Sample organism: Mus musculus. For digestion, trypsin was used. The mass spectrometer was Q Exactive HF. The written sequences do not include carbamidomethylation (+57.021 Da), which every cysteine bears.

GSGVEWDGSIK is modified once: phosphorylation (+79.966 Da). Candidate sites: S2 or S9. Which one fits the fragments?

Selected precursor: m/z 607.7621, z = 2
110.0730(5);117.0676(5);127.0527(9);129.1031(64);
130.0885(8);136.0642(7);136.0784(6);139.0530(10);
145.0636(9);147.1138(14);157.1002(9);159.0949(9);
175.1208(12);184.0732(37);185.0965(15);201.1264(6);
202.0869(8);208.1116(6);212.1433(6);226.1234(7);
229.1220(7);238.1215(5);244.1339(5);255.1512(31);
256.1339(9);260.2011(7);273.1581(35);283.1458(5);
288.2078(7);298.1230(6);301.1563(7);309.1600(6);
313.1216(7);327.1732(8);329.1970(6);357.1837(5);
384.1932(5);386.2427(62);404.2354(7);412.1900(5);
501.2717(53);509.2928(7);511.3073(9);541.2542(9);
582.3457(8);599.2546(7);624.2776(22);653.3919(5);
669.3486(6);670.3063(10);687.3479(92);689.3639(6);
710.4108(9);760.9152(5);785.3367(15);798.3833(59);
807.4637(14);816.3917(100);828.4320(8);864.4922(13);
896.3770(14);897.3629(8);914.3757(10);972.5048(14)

The assignment to S9 agrees with b2 at 145.0636, y6 at 785.3367 and y7 at 914.3757, while the assignment to S2 does not. S9 is the site: GSGVEWDGS[Phospho]IK.

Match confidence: 99%
Fragment ions:
- 147.1138: y1
- 260.2011: y2
- 599.2546: y5
- 785.3367: y6
- 914.3757: y7
- 145.0636: b2
- 202.0869: b3
- 301.1563: b4
- 129.1031: y1-H2O
- 130.0885: y1-NH3
- 386.2427: y4-H3PO4
- 501.2717: y5-H3PO4
- 896.3770: y7-H2O
- 897.3629: y7-NH3
- 972.5048: y9-H3PO4
- 127.0527: b2-H2O
- 184.0732: b3-H2O
- 283.1458: b4-H2O
- 412.1900: b5-H2O
- 117.0676: a2
- 273.1581: a4
- 157.1002: GV internal
- 201.1264: VE-CO internal
- 226.1234: SGV-H2O internal
- 229.1220: VE internal
- 244.1339: SGV internal
- 159.0949: imm W